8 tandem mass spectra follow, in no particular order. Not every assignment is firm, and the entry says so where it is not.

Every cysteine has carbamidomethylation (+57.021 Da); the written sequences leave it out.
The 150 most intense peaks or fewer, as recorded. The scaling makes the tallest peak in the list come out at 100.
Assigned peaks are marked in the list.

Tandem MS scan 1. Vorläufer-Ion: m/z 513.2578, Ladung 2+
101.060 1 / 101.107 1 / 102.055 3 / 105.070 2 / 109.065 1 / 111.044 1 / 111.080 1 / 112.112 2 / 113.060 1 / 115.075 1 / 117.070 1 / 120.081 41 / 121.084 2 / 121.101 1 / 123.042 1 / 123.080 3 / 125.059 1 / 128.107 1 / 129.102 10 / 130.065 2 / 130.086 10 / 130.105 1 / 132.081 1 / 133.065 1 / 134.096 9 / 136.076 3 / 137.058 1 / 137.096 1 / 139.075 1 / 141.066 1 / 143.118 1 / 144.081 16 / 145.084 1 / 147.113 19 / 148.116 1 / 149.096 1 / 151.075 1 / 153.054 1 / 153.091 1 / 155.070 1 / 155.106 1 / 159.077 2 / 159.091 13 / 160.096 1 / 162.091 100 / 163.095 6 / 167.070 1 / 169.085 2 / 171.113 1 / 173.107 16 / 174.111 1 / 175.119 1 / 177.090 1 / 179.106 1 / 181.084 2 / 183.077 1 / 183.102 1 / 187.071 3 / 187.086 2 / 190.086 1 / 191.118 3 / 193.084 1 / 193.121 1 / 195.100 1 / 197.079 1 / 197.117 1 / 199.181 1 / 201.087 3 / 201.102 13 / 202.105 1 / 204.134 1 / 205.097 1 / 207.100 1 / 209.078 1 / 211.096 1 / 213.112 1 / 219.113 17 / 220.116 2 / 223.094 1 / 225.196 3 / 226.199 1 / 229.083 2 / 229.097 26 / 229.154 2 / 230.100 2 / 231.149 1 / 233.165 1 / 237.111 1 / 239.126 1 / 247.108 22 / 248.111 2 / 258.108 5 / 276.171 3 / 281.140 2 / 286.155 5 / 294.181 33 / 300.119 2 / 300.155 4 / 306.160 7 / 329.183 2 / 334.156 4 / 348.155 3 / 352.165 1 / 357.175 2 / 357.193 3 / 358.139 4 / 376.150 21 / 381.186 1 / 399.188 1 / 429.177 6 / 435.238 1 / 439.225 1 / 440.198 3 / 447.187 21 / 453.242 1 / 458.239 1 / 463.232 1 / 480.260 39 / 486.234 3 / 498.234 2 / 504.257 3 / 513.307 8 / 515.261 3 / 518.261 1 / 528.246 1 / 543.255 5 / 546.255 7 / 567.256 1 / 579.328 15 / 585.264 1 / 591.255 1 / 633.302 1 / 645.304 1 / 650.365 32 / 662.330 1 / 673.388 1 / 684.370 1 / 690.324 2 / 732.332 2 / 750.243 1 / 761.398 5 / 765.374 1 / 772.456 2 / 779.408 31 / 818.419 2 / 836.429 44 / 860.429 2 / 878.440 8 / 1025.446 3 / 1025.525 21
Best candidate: unknown

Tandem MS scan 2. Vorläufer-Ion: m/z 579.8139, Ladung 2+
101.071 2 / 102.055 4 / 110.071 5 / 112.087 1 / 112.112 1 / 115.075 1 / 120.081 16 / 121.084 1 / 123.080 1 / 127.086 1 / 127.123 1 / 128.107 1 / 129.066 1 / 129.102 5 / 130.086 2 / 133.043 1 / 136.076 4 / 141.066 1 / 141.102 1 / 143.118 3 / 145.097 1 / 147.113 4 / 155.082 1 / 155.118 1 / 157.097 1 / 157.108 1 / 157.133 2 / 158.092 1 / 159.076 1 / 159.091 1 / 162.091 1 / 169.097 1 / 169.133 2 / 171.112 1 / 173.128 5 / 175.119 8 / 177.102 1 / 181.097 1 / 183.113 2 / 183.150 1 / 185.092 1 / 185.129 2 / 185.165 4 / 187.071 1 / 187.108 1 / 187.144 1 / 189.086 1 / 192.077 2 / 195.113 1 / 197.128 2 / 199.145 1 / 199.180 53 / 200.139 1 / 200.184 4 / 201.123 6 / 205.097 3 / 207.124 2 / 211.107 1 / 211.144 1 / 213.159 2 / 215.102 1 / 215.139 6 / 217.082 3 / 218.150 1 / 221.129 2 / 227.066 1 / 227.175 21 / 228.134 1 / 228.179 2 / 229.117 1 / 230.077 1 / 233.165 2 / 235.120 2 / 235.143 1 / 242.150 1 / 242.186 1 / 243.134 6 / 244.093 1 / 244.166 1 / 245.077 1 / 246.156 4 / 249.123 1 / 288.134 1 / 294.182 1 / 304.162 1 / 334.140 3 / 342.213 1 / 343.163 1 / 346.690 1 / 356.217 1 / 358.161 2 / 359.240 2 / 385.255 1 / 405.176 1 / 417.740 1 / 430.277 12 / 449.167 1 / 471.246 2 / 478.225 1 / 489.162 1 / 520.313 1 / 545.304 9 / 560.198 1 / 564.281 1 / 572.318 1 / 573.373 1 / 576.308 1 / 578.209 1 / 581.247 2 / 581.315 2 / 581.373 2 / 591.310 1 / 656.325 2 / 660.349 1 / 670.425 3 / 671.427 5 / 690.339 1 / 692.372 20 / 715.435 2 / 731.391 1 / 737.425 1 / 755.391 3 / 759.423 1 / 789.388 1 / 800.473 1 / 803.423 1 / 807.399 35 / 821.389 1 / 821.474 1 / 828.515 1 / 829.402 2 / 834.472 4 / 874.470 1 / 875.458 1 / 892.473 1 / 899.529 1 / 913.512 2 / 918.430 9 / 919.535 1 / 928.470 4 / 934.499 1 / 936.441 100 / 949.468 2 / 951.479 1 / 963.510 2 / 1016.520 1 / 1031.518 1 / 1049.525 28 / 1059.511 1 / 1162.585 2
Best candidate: no reliable match

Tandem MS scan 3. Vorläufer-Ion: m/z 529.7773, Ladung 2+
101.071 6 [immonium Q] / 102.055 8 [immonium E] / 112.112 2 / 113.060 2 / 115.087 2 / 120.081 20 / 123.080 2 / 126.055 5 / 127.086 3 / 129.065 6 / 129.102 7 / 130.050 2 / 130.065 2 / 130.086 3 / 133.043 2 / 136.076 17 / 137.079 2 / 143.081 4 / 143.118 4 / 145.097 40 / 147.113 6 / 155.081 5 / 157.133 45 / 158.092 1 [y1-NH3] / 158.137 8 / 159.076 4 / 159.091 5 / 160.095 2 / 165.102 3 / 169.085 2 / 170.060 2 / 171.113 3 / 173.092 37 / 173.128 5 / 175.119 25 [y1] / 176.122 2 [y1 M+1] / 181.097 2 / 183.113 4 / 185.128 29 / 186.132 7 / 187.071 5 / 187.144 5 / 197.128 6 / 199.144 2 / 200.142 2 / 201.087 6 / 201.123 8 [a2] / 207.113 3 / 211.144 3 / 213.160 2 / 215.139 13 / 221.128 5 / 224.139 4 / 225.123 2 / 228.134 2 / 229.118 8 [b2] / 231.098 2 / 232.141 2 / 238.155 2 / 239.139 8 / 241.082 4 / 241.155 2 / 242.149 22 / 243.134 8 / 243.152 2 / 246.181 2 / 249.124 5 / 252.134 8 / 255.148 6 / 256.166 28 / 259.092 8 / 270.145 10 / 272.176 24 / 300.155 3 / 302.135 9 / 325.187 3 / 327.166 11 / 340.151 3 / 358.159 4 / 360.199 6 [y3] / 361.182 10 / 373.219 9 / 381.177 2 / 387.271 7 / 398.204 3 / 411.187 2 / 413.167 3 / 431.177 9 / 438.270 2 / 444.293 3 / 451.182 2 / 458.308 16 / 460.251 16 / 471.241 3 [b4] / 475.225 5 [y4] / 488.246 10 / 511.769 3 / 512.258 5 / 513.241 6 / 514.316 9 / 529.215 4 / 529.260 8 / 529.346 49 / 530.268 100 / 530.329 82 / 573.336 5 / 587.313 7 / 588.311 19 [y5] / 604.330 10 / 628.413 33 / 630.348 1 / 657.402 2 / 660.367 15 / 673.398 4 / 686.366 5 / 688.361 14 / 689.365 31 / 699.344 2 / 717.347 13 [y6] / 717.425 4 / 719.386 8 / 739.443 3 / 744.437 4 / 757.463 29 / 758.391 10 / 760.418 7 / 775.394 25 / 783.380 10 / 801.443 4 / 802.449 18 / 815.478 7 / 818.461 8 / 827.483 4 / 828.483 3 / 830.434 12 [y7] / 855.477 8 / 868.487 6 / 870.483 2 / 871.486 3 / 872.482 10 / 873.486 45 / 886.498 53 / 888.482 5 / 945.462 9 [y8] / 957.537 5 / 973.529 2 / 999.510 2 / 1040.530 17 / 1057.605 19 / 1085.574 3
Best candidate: LDIEIDGQR [very likely, 90%]
Monoisotopic mass: 1057.5404 Da
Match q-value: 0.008
Order not fixed by the main ion series: G7-Q8

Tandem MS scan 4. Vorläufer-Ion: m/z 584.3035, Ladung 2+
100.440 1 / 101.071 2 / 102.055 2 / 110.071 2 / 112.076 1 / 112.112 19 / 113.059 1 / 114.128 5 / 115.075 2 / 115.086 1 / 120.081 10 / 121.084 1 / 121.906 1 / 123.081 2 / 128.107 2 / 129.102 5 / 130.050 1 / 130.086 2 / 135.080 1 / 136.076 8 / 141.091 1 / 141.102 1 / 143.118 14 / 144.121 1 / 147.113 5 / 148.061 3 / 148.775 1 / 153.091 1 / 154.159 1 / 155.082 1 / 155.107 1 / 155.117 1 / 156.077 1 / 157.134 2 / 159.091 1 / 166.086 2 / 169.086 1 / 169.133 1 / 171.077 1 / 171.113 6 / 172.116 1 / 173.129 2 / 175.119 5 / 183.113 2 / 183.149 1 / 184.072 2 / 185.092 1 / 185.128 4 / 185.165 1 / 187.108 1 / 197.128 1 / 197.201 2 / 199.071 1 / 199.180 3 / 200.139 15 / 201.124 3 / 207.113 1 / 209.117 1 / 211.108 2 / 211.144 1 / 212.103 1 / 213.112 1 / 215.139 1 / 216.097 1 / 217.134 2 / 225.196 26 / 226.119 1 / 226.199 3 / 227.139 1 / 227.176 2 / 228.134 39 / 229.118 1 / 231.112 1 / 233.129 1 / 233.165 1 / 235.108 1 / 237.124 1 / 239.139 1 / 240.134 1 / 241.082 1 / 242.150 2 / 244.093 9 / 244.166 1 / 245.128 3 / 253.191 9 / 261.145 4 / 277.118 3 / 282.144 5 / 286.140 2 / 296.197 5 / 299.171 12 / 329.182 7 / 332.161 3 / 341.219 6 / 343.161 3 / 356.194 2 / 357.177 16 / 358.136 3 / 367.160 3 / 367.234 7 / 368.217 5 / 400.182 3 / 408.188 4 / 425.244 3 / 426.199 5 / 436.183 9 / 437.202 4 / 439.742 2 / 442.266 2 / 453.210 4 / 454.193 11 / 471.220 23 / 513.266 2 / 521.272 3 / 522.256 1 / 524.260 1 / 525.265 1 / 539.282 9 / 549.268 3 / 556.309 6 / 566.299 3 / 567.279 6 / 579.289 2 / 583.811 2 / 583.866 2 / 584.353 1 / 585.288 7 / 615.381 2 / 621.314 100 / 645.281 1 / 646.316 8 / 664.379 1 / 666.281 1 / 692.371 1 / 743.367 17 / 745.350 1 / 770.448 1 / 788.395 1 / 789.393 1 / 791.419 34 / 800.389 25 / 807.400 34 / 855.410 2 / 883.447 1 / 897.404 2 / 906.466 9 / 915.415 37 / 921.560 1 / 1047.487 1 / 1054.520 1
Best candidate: unidentified

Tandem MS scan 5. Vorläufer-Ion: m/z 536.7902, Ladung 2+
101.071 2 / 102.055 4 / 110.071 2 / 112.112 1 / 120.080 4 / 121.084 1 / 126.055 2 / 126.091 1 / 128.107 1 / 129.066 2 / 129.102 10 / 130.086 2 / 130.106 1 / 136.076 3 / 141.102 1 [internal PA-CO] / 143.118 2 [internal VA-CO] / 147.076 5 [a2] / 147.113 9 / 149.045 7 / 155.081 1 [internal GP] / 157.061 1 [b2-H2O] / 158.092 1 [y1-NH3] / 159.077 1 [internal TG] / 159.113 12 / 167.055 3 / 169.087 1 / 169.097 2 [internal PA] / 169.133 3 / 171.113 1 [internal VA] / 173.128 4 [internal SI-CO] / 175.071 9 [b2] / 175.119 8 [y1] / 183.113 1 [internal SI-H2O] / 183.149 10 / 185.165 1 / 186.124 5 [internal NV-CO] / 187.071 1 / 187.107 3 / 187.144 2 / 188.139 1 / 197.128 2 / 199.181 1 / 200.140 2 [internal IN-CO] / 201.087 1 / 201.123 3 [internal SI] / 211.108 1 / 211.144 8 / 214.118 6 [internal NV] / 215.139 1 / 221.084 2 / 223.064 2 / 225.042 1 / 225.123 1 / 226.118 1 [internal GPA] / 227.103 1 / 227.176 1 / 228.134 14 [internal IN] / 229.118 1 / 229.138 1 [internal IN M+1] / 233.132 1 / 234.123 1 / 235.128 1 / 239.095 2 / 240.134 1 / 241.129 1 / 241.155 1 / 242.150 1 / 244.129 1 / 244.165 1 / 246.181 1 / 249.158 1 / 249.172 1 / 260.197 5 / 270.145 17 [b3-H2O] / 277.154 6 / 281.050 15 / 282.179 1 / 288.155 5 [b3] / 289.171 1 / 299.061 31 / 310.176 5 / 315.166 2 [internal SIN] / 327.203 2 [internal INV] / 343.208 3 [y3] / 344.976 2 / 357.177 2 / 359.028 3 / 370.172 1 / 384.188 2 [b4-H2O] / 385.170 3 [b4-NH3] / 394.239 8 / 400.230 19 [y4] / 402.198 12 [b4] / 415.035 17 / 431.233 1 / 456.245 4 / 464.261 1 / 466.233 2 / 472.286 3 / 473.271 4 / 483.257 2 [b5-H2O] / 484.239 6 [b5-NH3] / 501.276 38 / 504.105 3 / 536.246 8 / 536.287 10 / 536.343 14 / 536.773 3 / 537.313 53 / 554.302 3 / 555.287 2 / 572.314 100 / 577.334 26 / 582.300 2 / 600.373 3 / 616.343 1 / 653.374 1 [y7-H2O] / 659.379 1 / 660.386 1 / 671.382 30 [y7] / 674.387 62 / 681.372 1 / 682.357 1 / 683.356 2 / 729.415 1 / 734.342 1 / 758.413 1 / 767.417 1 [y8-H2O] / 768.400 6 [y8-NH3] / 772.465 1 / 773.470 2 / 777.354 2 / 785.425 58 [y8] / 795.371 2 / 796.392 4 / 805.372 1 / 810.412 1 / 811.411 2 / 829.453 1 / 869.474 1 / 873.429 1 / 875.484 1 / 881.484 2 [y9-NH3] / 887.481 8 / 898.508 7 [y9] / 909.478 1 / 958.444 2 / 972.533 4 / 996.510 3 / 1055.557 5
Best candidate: SSINVATGPAR [very likely, 90%]
Monoisotopic mass: 1071.5673 Da
Order not fixed by the main ion series: V5-T7, P9-A10

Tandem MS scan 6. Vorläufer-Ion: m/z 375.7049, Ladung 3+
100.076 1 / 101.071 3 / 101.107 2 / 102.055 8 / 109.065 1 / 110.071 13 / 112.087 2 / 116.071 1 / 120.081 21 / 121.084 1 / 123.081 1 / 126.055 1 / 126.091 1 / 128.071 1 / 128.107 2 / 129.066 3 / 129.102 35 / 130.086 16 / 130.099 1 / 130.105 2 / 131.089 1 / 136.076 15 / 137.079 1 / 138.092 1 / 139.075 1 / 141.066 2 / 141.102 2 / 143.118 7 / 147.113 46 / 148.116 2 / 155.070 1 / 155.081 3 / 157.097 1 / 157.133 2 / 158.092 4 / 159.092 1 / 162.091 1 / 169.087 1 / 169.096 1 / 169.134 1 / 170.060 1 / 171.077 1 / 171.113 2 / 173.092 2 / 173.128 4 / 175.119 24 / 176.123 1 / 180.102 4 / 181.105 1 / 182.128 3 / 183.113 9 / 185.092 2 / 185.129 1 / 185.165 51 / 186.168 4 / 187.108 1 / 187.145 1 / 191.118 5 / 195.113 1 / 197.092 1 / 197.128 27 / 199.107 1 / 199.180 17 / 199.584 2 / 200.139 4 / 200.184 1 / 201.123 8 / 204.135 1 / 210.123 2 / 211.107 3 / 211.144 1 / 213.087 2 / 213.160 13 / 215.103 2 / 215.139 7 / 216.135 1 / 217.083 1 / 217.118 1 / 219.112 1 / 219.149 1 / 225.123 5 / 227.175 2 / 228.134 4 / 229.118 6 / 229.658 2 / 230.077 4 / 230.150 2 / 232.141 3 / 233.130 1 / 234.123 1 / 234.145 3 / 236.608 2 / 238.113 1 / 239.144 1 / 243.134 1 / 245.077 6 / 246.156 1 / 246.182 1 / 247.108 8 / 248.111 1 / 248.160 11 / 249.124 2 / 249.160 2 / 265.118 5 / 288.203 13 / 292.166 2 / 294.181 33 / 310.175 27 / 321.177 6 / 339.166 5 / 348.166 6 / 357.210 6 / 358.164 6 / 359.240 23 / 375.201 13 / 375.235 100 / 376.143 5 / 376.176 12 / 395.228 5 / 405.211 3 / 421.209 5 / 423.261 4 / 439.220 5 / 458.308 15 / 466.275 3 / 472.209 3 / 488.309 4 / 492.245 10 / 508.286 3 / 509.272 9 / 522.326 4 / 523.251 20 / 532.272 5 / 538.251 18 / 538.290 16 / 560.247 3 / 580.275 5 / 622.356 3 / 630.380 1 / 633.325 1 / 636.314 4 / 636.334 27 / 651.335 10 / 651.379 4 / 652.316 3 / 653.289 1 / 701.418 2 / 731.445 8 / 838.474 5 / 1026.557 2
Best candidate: no confident match

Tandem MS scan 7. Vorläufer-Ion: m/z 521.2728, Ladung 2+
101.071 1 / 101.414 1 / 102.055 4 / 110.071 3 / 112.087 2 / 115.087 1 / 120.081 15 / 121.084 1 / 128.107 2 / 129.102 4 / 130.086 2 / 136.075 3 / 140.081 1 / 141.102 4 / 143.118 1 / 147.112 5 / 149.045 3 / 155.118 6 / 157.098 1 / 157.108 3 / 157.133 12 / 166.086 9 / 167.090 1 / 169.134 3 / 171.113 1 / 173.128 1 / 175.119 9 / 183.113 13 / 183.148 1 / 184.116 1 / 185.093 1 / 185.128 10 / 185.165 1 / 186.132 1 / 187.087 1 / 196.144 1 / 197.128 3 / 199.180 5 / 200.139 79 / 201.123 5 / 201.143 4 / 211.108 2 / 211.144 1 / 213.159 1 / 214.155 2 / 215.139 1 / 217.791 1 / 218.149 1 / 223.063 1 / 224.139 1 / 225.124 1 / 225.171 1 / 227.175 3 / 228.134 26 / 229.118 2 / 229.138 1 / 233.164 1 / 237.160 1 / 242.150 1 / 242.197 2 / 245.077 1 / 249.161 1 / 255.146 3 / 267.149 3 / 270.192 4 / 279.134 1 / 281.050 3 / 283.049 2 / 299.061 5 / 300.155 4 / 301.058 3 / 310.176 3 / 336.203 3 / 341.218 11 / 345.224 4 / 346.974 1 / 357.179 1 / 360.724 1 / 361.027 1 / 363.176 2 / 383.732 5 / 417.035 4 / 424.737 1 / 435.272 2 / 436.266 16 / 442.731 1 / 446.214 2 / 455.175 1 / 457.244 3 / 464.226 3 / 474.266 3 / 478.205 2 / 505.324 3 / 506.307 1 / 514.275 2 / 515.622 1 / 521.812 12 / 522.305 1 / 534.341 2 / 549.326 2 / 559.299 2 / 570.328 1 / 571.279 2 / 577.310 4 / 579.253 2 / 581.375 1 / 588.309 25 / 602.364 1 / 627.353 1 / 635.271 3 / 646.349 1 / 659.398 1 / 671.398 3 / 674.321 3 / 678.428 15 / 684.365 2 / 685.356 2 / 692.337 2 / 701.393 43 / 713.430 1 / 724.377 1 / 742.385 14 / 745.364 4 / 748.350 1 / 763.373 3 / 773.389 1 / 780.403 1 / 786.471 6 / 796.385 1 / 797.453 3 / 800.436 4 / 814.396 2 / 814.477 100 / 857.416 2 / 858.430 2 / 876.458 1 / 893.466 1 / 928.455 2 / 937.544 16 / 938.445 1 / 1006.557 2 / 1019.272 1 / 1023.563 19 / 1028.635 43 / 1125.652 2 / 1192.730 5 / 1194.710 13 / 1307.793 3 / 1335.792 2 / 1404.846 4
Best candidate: unassigned

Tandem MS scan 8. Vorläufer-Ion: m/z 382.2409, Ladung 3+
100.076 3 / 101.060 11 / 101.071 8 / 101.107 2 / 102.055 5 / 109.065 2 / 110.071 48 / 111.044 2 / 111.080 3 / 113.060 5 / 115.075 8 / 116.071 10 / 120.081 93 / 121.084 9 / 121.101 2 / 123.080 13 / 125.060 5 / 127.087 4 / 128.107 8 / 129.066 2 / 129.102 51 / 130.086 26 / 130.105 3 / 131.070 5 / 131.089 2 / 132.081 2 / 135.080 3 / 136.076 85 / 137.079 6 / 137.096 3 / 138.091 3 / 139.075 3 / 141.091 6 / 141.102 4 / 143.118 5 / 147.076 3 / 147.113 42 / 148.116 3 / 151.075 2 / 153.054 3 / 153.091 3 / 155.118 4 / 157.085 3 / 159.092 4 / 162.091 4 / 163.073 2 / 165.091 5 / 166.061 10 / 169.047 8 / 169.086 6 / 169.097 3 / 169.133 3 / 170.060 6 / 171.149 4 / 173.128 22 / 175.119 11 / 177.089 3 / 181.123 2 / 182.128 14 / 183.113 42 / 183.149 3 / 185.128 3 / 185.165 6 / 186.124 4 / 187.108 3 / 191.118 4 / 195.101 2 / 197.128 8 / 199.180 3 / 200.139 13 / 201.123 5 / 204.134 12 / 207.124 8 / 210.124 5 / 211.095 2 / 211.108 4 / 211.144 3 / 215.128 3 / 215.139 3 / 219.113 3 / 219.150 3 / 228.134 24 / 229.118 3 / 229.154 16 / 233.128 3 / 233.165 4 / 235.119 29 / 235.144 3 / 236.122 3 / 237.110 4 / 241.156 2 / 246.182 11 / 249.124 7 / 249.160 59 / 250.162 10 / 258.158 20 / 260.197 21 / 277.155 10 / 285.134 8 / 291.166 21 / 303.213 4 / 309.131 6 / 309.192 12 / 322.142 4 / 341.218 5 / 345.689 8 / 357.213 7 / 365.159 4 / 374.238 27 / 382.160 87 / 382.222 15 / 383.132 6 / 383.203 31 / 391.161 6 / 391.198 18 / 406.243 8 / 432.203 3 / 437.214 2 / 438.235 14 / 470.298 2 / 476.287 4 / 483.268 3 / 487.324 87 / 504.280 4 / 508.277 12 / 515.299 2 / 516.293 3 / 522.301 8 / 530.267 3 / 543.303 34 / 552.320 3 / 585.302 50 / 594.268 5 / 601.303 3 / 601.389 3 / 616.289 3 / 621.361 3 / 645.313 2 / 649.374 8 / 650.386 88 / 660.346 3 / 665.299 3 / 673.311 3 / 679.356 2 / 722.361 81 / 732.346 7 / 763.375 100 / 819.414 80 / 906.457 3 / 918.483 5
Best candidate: unassigned

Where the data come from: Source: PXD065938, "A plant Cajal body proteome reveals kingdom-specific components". Source organism: Nicotiana benthamiana. Enzyme: trypsin. Peaks come from MaxQuant's processed lists, in which most multiply charged fragments are given as 1+.